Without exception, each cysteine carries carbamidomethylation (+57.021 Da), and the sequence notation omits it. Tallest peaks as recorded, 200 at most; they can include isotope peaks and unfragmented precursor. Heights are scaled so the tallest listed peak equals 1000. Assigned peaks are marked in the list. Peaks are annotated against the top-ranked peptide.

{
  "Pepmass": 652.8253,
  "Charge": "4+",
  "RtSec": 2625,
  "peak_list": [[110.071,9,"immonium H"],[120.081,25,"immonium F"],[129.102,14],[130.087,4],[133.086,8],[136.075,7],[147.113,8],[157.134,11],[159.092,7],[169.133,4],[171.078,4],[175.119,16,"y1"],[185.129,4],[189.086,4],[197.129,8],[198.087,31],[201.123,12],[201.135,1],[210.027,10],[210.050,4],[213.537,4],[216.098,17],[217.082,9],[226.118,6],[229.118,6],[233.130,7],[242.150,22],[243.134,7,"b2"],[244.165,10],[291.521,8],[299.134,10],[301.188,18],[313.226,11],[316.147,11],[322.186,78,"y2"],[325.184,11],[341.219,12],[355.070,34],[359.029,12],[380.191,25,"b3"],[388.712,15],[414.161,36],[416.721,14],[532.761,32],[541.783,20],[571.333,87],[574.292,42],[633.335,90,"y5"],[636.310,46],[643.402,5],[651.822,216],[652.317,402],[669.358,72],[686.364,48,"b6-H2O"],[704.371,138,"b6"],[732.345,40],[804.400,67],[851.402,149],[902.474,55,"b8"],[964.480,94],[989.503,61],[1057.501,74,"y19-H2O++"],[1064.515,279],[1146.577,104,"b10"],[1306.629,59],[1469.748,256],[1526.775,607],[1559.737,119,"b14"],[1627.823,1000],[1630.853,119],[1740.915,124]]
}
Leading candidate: EIHPNLPTFPSNDPSSNKPVDFR
Confidence: probable, 90%
Modifications: none | Calculated monoisotopic mass: 2607.2718 Da | Precursor mass error: +0.1 ppm | Matched intensity: 16% | Backbone bonds with an ion: 9 of 22 | Measured neutral mass: 2607.272 Da | Order not shown by the fragments: E1-I2, P4-L6, P7-T8, F9-P10, S11-P14, S15-K18, P19-D21

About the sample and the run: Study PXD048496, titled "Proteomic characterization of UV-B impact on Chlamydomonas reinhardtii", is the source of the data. In terms of species, the sample is from Chlamydomonas reinhardtii. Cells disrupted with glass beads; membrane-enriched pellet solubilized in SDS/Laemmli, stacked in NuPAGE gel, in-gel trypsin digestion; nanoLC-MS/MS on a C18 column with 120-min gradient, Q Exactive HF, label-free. Conditions of this sample: material: cells, membrane-enriched pellet; treatment: UV-B; time: 16 h; medium: High Salt Medium. Proteins were subjected to digestion with trypsin. Acquisition instrument: Q Exactive HF.